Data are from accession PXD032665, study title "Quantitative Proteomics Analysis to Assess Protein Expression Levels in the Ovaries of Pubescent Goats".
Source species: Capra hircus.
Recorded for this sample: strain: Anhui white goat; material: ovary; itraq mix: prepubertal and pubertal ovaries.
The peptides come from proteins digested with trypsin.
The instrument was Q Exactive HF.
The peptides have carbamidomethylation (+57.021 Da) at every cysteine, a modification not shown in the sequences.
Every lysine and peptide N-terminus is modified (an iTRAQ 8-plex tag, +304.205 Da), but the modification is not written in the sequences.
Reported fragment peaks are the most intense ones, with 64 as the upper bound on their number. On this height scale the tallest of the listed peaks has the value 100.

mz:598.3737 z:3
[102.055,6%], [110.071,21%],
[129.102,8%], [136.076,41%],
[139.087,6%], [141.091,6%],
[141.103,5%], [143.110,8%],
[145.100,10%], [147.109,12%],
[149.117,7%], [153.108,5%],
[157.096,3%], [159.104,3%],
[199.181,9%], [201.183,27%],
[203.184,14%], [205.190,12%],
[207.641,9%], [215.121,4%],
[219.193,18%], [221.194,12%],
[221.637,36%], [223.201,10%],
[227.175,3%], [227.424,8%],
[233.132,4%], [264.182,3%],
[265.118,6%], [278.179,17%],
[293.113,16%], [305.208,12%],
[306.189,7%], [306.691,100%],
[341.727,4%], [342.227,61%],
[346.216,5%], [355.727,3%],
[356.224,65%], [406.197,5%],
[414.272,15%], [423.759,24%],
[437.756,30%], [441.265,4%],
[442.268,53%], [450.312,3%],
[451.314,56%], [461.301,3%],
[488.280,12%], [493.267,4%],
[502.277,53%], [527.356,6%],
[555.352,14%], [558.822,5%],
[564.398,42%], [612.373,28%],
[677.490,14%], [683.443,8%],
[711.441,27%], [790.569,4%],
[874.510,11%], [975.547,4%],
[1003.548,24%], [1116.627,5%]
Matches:
* HLGVYELLLK (prob. 99%)
Chemical formula: C71[13C]14H141N19[15N]2O20 | Theoretical neutral mass: 1792.1072 Da | Precursor error: -4.4 ppm | Explained intensity: 71% | Bond coverage: 9 of 9 | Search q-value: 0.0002 | Stretches of unproven order: none
Fragment ions: 102.055 -> E immonium, 110.071 -> H immonium, 129.102 -> internal-GV-CO, 136.076 -> Y immonium, 157.096 -> internal-GV, 199.181 -> internal-LL-CO, 221.637 -> b1++, 227.175 -> internal-LL, 265.118 -> internal-YE-CO, 278.179 -> b2++, 293.113 -> internal-YE, 305.208 -> tag ion, 306.691 -> b3++, 356.224 -> b4++, 406.197 -> internal-YEL, 414.272 -> a1, 437.756 -> b5++, 442.268 -> b1, 451.314 -> y1, 493.267 -> b6-H2O++, 502.277 -> b6++, 527.356 -> a2, 555.352 -> b2, 558.822 -> b7++, 564.398 -> y2, 612.373 -> b3, 677.490 -> y3, 683.443 -> a4, 711.441 -> b4, 790.569 -> y4, 874.510 -> b5, 975.547 -> a6, 1003.548 -> b6, 1116.627 -> b7